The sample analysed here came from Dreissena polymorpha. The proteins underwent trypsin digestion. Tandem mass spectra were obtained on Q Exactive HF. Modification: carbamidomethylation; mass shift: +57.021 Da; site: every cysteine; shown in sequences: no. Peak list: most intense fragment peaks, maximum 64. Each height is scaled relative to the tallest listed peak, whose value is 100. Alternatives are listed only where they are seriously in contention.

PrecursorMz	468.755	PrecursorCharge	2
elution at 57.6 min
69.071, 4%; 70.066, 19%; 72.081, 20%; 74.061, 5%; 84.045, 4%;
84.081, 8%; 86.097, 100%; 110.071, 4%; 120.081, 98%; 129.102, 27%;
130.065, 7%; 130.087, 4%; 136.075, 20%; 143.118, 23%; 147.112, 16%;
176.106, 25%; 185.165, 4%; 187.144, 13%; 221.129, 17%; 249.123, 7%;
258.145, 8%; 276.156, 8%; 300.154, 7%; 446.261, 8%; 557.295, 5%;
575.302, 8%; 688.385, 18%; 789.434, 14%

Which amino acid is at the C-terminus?
That is lysine (K).

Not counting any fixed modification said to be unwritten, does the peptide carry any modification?
None.

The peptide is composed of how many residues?
Number of residues: 8.

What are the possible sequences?
FTIEGLEK
P(correct): 99%

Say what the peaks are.
y1 = 147.112, y2 = 276.156, y4 = 446.261, y5 = 575.302, y6 = 688.385, y7 = 789.434, b2 = 249.123, y1-H2O = 129.102, y1-NH3 = 130.087, y2-H2O = 258.145, y5-H2O = 557.295, a2 = 221.129, int IEG = 300.154, immonium T = 74.061, immonium E-H2O = 84.045, immonium K-NH3 = 84.081, immonium L/I = 86.097, immonium F = 120.081